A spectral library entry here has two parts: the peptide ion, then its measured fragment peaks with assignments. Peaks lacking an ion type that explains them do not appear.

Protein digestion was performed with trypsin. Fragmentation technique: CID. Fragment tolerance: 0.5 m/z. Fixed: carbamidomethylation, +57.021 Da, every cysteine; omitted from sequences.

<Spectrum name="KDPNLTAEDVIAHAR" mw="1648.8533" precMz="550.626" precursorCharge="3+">
<mz_values>226.16 246.19 284.38 333.86 383.31 384.34 391.21 469.80 567.35 598.56 666.48 669.43 695.21 704.13 738.56 740.42 761.66 781.45 869.51 910.62 981.58 984.44 985.47 1082.63 1083.59 1084.58</mz_values>
<intensity_values>4.4 4.8 6.1 6.9 15.5 4.5 4.6 9.7 43.0 4.4 7.1 4.6 9.0 100.0 4.4 6.3 34.5 8.6 4.9 6.8 4.5 18.2 7.8 4.3 12.7 6.3</intensity_values>
<ion>"b2-H2O" "y2" "y5++" "y6++" "y3" "y3 M+1" "y7++" "y13+++" "y5" "y11++" "y6" "b6" "y13-H2O++ or y13-NH3++" "y13++" "b14++" "b7" "y14++" "y7" "b8" "y8" "y9" "b9" "b9 M+1" "y10" "b10" "b10 M+1"</ion>
</Spectrum>
P(correct): 99%

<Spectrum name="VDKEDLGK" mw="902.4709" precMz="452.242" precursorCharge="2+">
<mz_values>129.17 147.11 186.15 204.17 215.18 317.33 432.36 472.42 543.32 561.32 562.32 587.35 588.32 689.45 690.43 700.43 757.44 786.42 804.50 805.57</mz_values>
<intensity_values>8.7 8.3 10.0 16.6 10.1 100.0 5.6 6.2 11.0 64.9 12.1 70.8 19.5 71.8 21.4 9.3 6.2 6.6 31.4 10.0</intensity_values>
<ion>"y1-H2O" "y1" "y2-H2O" "y2" "b2" "y3" "y4" "b4" "y5-H2O" "y5" "y5 M+1" "b5" "b5 M+1" "y6" "y6 M+1" "b6" "b7" "y7-H2O" "y7" "y7 M+1"</ion>
</Spectrum>
P(correct): 99%

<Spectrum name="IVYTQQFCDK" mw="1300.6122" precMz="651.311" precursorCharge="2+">
<mz_values>213.12 376.26 422.22 477.27 569.23 570.25 680.31 697.31 698.33 733.39 808.35 825.33 826.29 880.42 926.42 927.44 1071.41 1089.46 1090.44</mz_values>
<intensity_values>8.5 7.1 12.4 5.7 33.5 10.0 6.6 34.3 7.9 8.8 9.1 34.9 7.6 6.6 47.8 11.6 10.1 100.0 34.8</intensity_values>
<ion>"b2" "b3" "y3" "b4" "y4" "y4 M+1" "y5-NH3" "y5" "y5 M+1" "b6" "y6-NH3" "y6" "y6 M+1" "b7" "y7" "y7 M+1" "y8-H2O" "y8" "y8 M+1"</ion>
</Spectrum>
P(correct): 99%